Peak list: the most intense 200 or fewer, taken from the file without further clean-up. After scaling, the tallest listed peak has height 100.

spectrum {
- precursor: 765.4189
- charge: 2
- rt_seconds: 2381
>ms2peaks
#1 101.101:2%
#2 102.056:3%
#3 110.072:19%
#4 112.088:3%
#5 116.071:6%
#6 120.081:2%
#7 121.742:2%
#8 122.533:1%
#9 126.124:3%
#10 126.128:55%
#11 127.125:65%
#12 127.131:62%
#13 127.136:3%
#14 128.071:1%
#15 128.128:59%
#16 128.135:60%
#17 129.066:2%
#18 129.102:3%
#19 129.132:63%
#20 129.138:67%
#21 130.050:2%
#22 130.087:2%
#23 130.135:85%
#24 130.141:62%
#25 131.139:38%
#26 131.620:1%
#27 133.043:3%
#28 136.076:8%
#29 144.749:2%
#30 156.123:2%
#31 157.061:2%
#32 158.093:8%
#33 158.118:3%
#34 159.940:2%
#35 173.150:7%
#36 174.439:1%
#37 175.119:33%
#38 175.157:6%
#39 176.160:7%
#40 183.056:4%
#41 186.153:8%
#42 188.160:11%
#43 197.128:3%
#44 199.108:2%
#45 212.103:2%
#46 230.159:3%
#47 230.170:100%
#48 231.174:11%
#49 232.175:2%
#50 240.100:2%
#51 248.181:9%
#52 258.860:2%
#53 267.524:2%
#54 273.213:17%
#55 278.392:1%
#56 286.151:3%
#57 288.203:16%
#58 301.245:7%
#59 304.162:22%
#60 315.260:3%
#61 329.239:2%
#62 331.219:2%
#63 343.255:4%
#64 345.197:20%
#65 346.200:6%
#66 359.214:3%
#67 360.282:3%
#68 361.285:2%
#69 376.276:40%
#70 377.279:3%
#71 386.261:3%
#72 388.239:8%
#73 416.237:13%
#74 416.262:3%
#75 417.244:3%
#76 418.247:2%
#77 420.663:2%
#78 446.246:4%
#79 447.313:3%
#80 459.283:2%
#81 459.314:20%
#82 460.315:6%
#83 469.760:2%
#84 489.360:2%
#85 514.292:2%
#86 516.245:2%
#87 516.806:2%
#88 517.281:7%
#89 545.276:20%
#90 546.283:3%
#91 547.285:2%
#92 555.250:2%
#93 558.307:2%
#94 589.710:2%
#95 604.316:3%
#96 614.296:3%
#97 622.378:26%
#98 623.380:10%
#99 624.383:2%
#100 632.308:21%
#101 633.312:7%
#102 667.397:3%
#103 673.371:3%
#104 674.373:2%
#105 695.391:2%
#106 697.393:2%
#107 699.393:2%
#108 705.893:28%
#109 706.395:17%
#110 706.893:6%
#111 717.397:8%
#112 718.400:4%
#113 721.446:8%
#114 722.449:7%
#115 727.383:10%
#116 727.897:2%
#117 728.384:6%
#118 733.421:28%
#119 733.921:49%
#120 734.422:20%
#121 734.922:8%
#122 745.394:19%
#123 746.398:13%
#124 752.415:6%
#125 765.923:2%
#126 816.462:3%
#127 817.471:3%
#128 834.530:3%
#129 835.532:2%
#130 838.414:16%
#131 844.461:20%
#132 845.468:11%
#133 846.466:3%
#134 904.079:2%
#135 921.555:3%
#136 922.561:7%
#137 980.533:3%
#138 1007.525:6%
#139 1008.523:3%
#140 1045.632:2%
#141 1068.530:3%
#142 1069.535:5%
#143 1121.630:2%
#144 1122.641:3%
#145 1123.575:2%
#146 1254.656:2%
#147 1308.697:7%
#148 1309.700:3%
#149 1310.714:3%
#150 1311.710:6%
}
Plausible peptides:
* [TMT6plex]-DAESLVYM[Oxidation]K[TMT6plex] (prob. 99%)
Share of listed intensity explained: 73% | Bond coverage: 8 of 8 | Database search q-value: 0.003 | Species: Mus musculus | Stretches of unproven order: none
Peak identities: 102.056 -> immonium E, 126.124 -> reporter, 126.128 -> reporter, 127.125 -> reporter, 127.131 -> reporter, 127.136 -> reporter, 128.128 -> reporter, 128.135 -> reporter, 129.132 -> reporter, 129.138 -> reporter, 130.135 -> reporter, 130.141 -> reporter, 131.139 -> reporter, 136.076 -> immonium Y, 230.170 -> cleaved tag, 231.174 -> cleaved tag 13C, 232.175 -> cleaved tag 13C2, 345.197 -> b_1, 346.200 -> b_1 13C, 376.276 -> y_1, 377.279 -> y_1 13C, 388.239 -> a_2, 416.237 -> b_2, 417.244 -> b_2 13C, 459.314 -> y_2-CH4SO, 460.315 -> y_2-CH4SO 13C, 517.281 -> a_3, 545.276 -> b_3, 546.283 -> b_3 13C, 547.285 -> b_3 13C2, 604.316 -> a_4, 614.296 -> b_4-H2O, 622.378 -> y_3-CH4SO, 623.380 -> y_3-CH4SO 13C, 624.383 -> y_3-CH4SO 13C2, 632.308 -> b_4, 633.312 -> b_4 13C, 717.397 -> a_5, 718.400 -> a_5 13C, 721.446 -> y_4-CH4SO, 722.449 -> y_4-CH4SO 13C, 727.383 -> b_5-H2O, 728.384 -> b_5-H2O 13C, 733.421 -> precursor-CH4SO++, 733.921 -> precursor-CH4SO++ 13C, 734.422 -> precursor-CH4SO++ 13C2, 734.922 -> precursor-CH4SO++ 13C3, 745.394 -> b_5, 746.398 -> b_5 13C, 816.462 -> a_6, 834.530 -> y_5-CH4SO, 835.532 -> y_5-CH4SO 13C, 844.461 -> b_6, 845.468 -> b_6 13C, 846.466 -> b_6 13C2, 921.555 -> y_6-CH4SO, 1007.525 -> b_7, 1008.523 -> b_7 13C

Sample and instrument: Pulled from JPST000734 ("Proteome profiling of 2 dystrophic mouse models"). The sample is from Mus musculus. Sample conditions: strain: C57BL/6 background; material: tibialis anterior muscle; health: mixed: healthy and Duchenne muscular dystrophy models; time: 80 weeks of age; multiplexed genotypes: wild type, mdx, mdx52 (3 mice each); fraction: IEF fraction 34. Peptides were generated by digestion with trypsin. The peptide ions were fragmented by HCD; the mass spectrometer was Q Exactive.